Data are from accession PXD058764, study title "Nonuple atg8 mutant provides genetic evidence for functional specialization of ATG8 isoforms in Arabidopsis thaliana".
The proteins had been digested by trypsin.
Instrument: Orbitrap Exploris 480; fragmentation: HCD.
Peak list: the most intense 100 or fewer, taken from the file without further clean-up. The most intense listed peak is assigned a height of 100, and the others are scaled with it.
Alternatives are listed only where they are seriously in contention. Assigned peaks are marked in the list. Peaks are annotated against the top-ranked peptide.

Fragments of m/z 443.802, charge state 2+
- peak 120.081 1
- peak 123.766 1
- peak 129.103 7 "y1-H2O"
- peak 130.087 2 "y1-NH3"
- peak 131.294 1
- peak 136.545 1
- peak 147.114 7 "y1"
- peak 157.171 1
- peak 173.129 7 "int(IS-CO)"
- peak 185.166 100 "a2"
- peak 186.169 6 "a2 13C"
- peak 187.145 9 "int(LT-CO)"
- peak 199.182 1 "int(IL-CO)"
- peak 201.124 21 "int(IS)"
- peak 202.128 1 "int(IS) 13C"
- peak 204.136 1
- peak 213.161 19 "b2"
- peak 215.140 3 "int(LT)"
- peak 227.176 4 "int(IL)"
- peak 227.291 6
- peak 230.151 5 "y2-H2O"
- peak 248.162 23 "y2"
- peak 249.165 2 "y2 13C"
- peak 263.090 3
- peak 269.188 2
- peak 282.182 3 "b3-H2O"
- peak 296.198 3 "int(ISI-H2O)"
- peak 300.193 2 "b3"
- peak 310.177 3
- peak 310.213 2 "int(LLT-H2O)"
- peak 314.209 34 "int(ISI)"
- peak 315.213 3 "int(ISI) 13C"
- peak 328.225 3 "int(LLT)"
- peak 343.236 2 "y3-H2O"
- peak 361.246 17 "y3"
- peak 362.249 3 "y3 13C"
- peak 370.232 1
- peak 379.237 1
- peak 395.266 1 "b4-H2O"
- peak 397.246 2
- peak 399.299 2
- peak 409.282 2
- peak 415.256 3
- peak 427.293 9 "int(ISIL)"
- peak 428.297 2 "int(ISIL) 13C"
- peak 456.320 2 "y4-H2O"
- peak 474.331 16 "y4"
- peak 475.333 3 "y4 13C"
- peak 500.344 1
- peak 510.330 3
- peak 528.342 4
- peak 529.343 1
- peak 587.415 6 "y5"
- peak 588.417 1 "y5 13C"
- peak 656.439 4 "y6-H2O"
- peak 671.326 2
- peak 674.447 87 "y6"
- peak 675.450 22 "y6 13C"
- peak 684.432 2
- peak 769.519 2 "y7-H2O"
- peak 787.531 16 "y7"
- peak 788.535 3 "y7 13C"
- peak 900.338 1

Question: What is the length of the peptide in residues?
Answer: A total of 8 residues.

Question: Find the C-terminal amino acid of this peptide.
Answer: K, that is, lysine.

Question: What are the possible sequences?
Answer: VISILLTK, 98%

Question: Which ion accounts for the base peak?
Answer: The peak at m/z 185.166 belongs to a2, i.e. the first 2 residues (VI), charge 1+, minus CO.

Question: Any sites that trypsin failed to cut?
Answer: No missed sites.